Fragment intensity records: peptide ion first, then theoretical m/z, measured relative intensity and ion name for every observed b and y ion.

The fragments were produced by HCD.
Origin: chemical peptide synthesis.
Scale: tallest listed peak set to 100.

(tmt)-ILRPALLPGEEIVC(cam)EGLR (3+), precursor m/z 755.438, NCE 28
175.119 ... 25 (y1); 306.723 ... 17 (b3^2); 343.254 ... 9 (b1);
345.224 ... 49 (y3); 390.768 ... 5 (b5^2); 447.310 ... 20 (b6^2);
456.338 ... 4 (b2); 474.267 ... 8 (y4); 503.852 ... 99 (b7^2);
552.379 ... 12 (b8^2); 580.889 ... 7 (b9^2); 612.439 ... 4 (b3);
629.808 ... 100 (y11^2); 634.298 ... 23 (y5); 645.411 ... 41 (b10^2);
686.350 ... 10 (y12^2); 709.932 ... 67 (b11^2); 733.366 ... 38 (y6);
766.474 ... 43 (b12^2); 816.008 ... 38 (b13^2); 846.450 ... 24 (y7);
893.613 ... 6 (b6); 896.024 ... 8 (b14^2); 960.545 ... 29 (b15^2);
961.530 ... 18 (y17^2); 975.493 ... 13 (y8); 989.056 ... 16 (b16^2);
1006.697 ... 34 (b7); 1045.598 ... 11 (b17^2); 1161.557 ... 11 (y10);
1258.610 ... 50 (y11)

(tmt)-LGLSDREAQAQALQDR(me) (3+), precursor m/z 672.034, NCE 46
189.135 ... 100 (y1); 304.162 ... 7 (y2); 343.254 ... 15 (b1);
400.276 ... 20 (b2); 432.220 ... 8 (y3); 436.264 ... 4 (b6^2);
500.785 ... 5 (b7^2); 513.360 ... 21 (b3); 536.303 ... 8 (b8^2);
545.304 ... 10 (y4); 600.333 ... 12 (b9^2); 616.341 ... 14 (y5);
635.851 ... 8 (b10^2); 650.342 ... 5 (y11^2); 699.881 ... 20 (b11^2);
715.419 ... 20 (b5); 735.399 ... 4 (b12^2); 744.400 ... 7 (y6);
815.437 ... 15 (y7); 836.424 ... 3 (y15^2); 913.484 ... 2 (b15^2);
943.496 ... 5 (y8); 1014.533 ... 10 (y9); 1143.575 ... 4 (y10)

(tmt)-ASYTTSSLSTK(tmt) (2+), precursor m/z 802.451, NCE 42
301.207 ... 100 (b1); 376.276 ... 71 (y1); 388.239 ... 100 (b2);
477.323 ... 50 (y2); 551.303 ... 57 (b3); 564.355 ... 71 (y3);
652.350 ... 47 (b4); 677.440 ... 23 (y4); 753.398 ... 30 (b5);
764.472 ... 24 (y5); 840.430 ... 30 (b6); 851.504 ... 24 (y6);
927.462 ... 34 (b7); 952.551 ... 16 (y7); 1040.546 ... 12 (b8);
1053.599 ... 12 (y8); 1127.578 ... 12 (b9); 1216.662 ... 6 (y9)

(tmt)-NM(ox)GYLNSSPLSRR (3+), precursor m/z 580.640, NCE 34
175.119 ... 100 (y1); 314.698 ... 87 (y5^2); 331.220 ... 7 (y2);
344.213 ... 27 (b1); 358.214 ... 33 (y6^2); 401.730 ... 40 (y7^2);
418.252 ... 13 (y3); 458.752 ... 20 (y8^2); 491.249 ... 7 (b2);
515.294 ... 20 (y9^2); 531.336 ... 7 (y4); 548.270 ... 67 (b3);
625.336 ... 27 (y11^2); 628.389 ... 67 (y5); 711.333 ... 60 (b4);
715.421 ... 20 (y6); 783.401 ... 7 (b12^2); 802.453 ... 13 (y7);
824.417 ... 20 (b5); 916.496 ... 7 (y8)

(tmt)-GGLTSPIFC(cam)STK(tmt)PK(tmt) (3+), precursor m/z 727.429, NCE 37
287.192 ... 8 (b1); 344.213 ... 14 (b2); 376.276 ... 15 (y1);
415.797 ... 7 (y3^2); 457.297 ... 21 (b3); 466.321 ... 7 (y4^2);
473.328 ... 100 (y2); 509.837 ... 9 (y5^2); 558.345 ... 24 (b4);
589.852 ... 9 (y6^2); 645.377 ... 47 (b5); 663.386 ... 13 (y7^2);
742.430 ... 1 (b6); 768.455 ... 12 (y9^2); 811.971 ... 4 (y10^2);
830.586 ... 5 (y3); 854.479 ... 12 (b12^2); 855.514 ... 23 (b7);
862.495 ... 4 (y11^2); 931.634 ... 4 (y4); 1002.582 ... 6 (b8);
1018.666 ... 7 (y5); 1162.613 ... 2 (b9); 1178.697 ... 7 (y6);
1249.645 ... 1 (b10); 1325.765 ... 6 (y7); 1350.693 ... 2 (b11);
1535.902 ... 3 (y9)

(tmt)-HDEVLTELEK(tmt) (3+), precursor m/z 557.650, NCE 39
184.118 ... 2 (b1^2); 241.632 ... 10 (b2^2); 306.153 ... 65 (b3^2);
309.705 ... 2 (y3^2); 355.687 ... 48 (b4^2); 367.229 ... 13 (b1);
376.276 ... 77 (y1); 412.229 ... 7 (b5^2); 462.753 ... 6 (b6^2);
482.256 ... 29 (b2); 505.318 ... 100 (y2); 527.274 ... 3 (b7^2);
611.299 ... 93 (b3); 618.402 ... 61 (y3); 710.367 ... 78 (b4);
747.445 ... 23 (y4); 823.451 ... 17 (b5); 848.493 ... 20 (y5);
924.499 ... 4 (b6); 961.577 ... 3 (y6); 1053.541 ... 5 (b7)

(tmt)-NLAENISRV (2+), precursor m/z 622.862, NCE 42
118.086 ... 3 (y1); 274.187 ... 9 (y2); 344.213 ... 91 (b1);
361.219 ... 12 (y3); 457.297 ... 64 (b2); 474.303 ... 7 (y4);
528.334 ... 63 (b3); 564.322 ... 25 (b8^2); 588.346 ... 28 (y5);
657.377 ... 80 (b4); 717.389 ... 8 (y6); 771.420 ... 100 (b5);
788.426 ... 16 (y7); 884.504 ... 13 (b6); 901.510 ... 14 (y8);
971.536 ... 12 (b7)

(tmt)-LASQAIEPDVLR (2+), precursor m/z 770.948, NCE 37
175.119 ... 63 (y1); 288.203 ... 9 (y2); 343.254 ... 53 (b1);
387.271 ... 100 (y3); 414.291 ... 34 (b2); 501.323 ... 19 (b3);
502.298 ... 3 (y4); 599.351 ... 76 (y5); 629.382 ... 36 (b4);
700.419 ... 63 (b5); 728.394 ... 9 (y6); 813.503 ... 34 (b6);
841.478 ... 9 (y7); 912.515 ... 15 (y8); 942.546 ... 44 (b7);
1040.573 ... 7 (y9); 1127.605 ... 19 (y10); 1154.625 ... 20 (b9);
1198.643 ... 32 (y11); 1253.694 ... 3 (b10); 1366.778 ... 5 (b11)

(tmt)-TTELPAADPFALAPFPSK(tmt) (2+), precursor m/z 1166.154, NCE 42
331.218 ... 19 (b1); 376.276 ... 25 (y1); 432.266 ... 21 (b2);
463.308 ... 8 (y2); 560.361 ... 86 (y3); 561.308 ... 100 (b3);
674.392 ... 48 (b4); 707.429 ... 10 (y4); 771.445 ... 5 (b5);
804.482 ... 30 (y5); 842.482 ... 9 (b6); 875.519 ... 8 (y6);
913.519 ... 6 (b7); 1028.546 ... 24 (b8); 1272.667 ... 1 (b10);
1303.761 ... 1 (y10); 1343.704 ... 1 (b11)

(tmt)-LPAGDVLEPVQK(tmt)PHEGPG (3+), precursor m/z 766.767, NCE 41
173.092 ... 23 (y2); 230.114 ... 7 (y3); 343.254 ... 81 (b1);
359.156 ... 3 (y4); 440.307 ... 4 (b2); 496.215 ... 11 (y5);
511.344 ... 8 (b3); 568.366 ... 7 (b4); 593.268 ... 18 (y6);
637.856 ... 3 (y10^2); 683.393 ... 100 (b5); 782.461 ... 41 (b6);
853.516 ... 1 (b12^2); 895.545 ... 11 (b7); 950.526 ... 3 (y7);
1024.588 ... 12 (b8); 1078.584 ... 2 (y8); 1177.653 ... 1 (y9);
1274.705 ... 5 (y10)